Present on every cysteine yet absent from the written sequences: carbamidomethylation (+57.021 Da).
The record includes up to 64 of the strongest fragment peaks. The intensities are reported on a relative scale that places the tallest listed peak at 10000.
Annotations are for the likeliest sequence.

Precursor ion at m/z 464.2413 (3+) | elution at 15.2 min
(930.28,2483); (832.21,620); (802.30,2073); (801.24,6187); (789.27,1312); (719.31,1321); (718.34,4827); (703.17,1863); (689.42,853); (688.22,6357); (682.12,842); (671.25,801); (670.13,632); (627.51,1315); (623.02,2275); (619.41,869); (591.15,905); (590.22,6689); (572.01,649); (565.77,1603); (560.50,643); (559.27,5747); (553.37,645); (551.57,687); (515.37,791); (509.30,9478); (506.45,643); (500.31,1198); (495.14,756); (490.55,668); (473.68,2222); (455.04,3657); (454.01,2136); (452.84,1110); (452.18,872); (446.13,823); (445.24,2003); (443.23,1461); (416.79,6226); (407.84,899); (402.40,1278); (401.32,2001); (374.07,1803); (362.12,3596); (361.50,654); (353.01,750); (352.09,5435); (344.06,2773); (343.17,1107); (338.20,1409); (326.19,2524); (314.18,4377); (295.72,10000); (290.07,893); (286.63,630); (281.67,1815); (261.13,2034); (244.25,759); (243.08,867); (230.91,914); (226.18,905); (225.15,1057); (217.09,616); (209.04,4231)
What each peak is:
y2	261.13
y3	374.07
y4	445.24
y5	559.27
y6	688.22
y7++	401.32
y9++	515.37
y11++	627.51
b2	225.15
b3	362.12
b5	590.22
b5++	295.72
b6++	352.09
b7	832.21
b7++	416.79
b8++	473.68
b9++	509.30
b10++	565.77
b11++	623.02
y2-H2O	243.08
y6-NH3	671.25
y9-H2O++	506.45
b3-H2O	344.06
b4-H2O	443.23
b6-H2O++	343.17
b7-H2O++	407.84
b9-H2O++	500.31
y4 isotope	446.13
b5 isotope	591.15
y6 isotope	689.42
Likeliest peptide: HSHVEIENAINK
Match confidence: 99%
Formula: C59H95N19O20
Intensity explained: 60%
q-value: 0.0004
Protein match: Septation ring formation regulator EzrA (ezrA, A0A2T5IR57)
Taxon: Trichococcus patagoniensis
Precursor neutral mass: 1389.702 Da
Residues whose order the peaks leave open: V4-E5

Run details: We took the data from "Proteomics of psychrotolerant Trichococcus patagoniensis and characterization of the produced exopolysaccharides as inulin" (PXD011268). The biological source of the sample is Trichococcus patagoniensis. Sample conditions: strain: DSM 18806T; material: cells; treatment: growth at 30 °C; extract: French press lysate, in-gel tryptic digest; fraction: gel slice a. Proteolysis: trypsin. Fragment spectra were generated by CID and measured on LTQ Orbitrap. Fragments were measured at unit resolution, so match them within 0.5 m/z.